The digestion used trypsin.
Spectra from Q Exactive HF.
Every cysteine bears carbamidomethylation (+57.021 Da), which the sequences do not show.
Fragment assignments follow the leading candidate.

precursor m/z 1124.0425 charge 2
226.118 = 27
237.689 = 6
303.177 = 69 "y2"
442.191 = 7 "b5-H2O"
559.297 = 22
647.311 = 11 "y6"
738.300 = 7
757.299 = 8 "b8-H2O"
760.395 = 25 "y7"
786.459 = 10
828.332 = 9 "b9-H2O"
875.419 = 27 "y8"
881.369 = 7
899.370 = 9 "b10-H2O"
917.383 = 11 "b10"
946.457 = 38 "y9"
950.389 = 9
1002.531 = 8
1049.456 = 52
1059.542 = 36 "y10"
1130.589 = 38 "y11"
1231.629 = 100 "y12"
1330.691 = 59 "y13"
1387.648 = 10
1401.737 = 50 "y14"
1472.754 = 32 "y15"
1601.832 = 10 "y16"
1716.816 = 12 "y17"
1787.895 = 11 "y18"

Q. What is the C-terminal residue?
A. It is arginine (R).

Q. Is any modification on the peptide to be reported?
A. No, none to report.

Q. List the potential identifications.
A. TGTAEADEAAVTALADLTGADQR
Confidence: confident, 99%

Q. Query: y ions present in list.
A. y2, y6, y7, y8, y9, y10, y11, y12, y13, y14, y15, y16, y17 and y18.